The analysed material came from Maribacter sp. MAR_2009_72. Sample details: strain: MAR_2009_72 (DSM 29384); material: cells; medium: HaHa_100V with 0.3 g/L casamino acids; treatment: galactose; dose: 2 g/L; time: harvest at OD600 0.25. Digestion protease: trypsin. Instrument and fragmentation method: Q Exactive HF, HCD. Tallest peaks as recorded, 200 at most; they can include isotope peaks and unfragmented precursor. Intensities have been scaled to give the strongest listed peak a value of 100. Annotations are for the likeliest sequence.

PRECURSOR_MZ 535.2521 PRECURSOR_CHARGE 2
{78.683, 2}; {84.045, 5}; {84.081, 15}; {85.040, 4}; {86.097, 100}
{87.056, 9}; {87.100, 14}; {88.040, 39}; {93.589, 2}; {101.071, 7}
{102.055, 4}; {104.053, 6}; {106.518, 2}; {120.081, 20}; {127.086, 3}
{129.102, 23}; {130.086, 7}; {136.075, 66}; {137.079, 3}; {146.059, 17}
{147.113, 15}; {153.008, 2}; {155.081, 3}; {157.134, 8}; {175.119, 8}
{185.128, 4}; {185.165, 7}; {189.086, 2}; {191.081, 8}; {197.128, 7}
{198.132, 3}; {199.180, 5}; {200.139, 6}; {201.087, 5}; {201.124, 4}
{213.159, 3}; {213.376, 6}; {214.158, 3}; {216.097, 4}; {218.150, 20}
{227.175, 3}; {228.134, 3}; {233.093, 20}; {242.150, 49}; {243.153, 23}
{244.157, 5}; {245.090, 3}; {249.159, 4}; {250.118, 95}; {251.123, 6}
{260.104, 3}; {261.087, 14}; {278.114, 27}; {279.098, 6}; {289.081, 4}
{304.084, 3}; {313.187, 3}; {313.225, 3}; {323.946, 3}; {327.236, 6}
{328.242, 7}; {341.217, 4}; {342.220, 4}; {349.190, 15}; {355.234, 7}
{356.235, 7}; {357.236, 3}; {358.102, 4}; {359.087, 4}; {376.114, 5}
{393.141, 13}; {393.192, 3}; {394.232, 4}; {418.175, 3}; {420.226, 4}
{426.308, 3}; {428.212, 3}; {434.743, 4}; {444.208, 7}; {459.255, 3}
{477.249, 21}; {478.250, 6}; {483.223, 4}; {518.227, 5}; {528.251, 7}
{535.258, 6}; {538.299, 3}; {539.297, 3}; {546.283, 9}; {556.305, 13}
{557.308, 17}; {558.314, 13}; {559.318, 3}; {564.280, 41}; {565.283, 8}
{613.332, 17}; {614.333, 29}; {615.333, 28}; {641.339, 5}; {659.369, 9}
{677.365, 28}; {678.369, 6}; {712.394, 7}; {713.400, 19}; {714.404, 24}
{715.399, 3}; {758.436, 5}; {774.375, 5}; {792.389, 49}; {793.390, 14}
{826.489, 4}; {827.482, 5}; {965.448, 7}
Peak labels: 86.097 imm(L/I) | 250.118 a2 | 136.075 imm(Y) | 792.389 y8 | 564.280 y6 | 88.040 imm(D) | 677.365 y7 | 278.114 b2 | 129.102 y1-H2O | 477.249 y5 | 218.150 y2 | 147.113 y1 | 84.081 imm(K-NH3) | 349.190 y3 | 793.390 y8 isotope | 261.087 b2-NH3 | 87.100 imm(L/I) isotope | 393.141 b3 | 87.056 a1 | 565.283 y6 isotope | 130.086 y1-NH3 | 251.123 a2 isotope | 279.098 internal YD | 678.369 y7 isotope | 200.139 y2-H2O | 478.250 y5 isotope | 104.053 imm(M) | 376.114 b3-NH3 | 774.375 y8-H2O | 420.226 y4 | 201.124 y2-NH3 | 216.097 internal SGA | 260.104 b2-H2O | 137.079 imm(Y) isotope
Peptide candidates:
1) NYDLSGAMAK, very strong, 99%
Modifications: none; Elemental formula: C45H72N12O16S; Monoisotopic mass: 1068.4910 Da; Precursor mass error: -1.3 ppm; Matched intensity: 54%; Cleavages seen: 8 of 9; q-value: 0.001; Source protein: Acyl-CoA dehydrogenase (V1I91_20055, A0ABU7IZG8); Neutral mass: 1068.490 Da; Cleavage: one end was not made by the enzyme